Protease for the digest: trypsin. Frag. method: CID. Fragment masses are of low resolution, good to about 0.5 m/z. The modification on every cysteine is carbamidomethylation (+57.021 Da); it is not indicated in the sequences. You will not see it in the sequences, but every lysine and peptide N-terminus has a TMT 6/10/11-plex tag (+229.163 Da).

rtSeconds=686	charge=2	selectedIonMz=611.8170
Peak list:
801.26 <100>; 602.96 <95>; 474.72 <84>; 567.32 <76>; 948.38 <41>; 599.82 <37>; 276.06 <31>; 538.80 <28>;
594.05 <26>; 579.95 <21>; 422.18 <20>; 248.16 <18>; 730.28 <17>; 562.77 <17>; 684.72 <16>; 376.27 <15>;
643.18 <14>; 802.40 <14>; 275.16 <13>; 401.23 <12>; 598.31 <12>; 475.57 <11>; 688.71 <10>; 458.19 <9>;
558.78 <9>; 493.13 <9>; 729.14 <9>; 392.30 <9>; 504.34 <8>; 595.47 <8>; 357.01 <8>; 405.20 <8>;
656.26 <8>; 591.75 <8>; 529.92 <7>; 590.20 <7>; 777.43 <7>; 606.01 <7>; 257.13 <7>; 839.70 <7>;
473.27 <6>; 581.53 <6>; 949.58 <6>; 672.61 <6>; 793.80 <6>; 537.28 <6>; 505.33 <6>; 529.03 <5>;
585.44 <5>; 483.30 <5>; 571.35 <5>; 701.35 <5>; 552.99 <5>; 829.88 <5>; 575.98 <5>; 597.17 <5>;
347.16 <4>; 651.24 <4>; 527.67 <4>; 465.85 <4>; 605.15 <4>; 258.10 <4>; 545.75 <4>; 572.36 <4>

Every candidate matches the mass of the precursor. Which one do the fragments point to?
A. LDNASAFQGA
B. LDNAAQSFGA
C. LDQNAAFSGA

Best fit: A

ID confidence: firm, 99%
Peak labels: 275.16 -> y3; 422.18 -> y4; 458.19 -> b2; 493.13 -> y5; 579.95 -> y6; 602.96 -> precursor-H2O++; 643.18 -> b4; 651.24 -> y7; 730.28 -> b5; 801.26 -> b6; 802.40 -> b6 iso1; 948.38 -> b7